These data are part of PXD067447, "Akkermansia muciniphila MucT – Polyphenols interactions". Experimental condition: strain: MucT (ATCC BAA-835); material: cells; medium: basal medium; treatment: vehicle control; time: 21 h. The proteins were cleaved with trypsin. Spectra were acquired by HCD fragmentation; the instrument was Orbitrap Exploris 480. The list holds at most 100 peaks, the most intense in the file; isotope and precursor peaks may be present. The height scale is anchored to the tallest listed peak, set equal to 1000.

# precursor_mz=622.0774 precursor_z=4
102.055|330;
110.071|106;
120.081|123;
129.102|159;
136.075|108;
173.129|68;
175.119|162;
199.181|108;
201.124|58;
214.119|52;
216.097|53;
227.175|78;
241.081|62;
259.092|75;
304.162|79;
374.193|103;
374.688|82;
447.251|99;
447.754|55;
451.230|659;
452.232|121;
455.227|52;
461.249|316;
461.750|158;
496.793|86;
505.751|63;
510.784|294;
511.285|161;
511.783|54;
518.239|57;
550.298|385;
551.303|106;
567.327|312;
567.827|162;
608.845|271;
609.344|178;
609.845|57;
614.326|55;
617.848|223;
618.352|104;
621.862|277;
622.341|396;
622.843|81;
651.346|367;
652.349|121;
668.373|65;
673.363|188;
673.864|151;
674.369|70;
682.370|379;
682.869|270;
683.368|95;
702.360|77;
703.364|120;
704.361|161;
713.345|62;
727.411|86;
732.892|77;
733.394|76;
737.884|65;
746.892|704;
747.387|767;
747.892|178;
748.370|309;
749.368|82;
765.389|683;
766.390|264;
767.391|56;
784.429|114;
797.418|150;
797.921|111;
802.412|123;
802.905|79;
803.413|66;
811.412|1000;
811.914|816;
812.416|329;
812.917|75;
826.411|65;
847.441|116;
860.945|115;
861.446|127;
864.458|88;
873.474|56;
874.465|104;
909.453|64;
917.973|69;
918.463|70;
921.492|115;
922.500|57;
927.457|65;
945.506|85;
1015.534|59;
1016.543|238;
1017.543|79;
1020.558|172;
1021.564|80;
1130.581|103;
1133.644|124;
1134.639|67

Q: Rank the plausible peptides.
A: SRLEQLGHVLTEEEVNTVFER [high]

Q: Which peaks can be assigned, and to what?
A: 175.119: y1; 304.162: y2; 451.230: y3; 550.298: y4; 651.346: y5; 765.389: y6; 864.458: y7; 614.326: b5; 727.411: b6; 784.429: b7; 921.492: b8; 461.249: b8^2+; 1020.558: b9; 510.784: b9^2+; 1133.644: b10; 567.327: b10^2+; 617.848: b11^2+; 682.370: b12^2+; 746.892: b13^2+; 811.412: b14^2+; 860.945: b15^2+; 917.973: b16^2+; 748.370: y6-17; 374.193: y6-18^2+; 374.688: y6-17^2+; 608.845: b11-18^2+; 673.363: b12-18^2+; 737.884: b13-18^2+; 802.412: b14-18^2+; 909.453: b16-17^2+; 173.129: internal TV-28; 201.124: internal TV; 214.119: internal VN; 216.097: internal NT; 241.081: internal EE-18; 259.092: internal EE; 102.055: imm(E); 110.071: imm(H); 120.081: imm(F); 452.232: y3 isotope; 461.750: b8^2+ isotope; 511.285: b9^2+ isotope; 511.783: b9^2+ 2nd isotope; 551.303: y4 isotope; 567.827: b10^2+ isotope; 609.344: b11-18^2+ isotope; 609.845: b11-18^2+ 2nd isotope; 618.352: b11^2+ isotope; 652.349: y5 isotope; 673.864: b12-18^2+ isotope; 674.369: b12-18^2+ 2nd isotope; 682.869: b12^2+ isotope; 683.368: b12^2+ 2nd isotope; 747.387: b13^2+ isotope; 747.892: b13^2+ 2nd isotope; 749.368: y6-17 isotope; 766.390: y6 isotope; 767.391: y6 2nd isotope; 811.914: b14^2+ isotope; 812.416: b14^2+ 2nd isotope; 812.917: b14^2+ 3rd isotope; 861.446: b15^2+ isotope; 922.500: b8 isotope; 1021.564: b9 isotope; 1134.639: b10 isotope

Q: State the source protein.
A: 2-isopropylmalate synthase (leuA, B2ULC1), residues 341 to 361.

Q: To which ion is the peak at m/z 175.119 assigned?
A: m/z 175.119: y1, the last residue (R), charge 1+.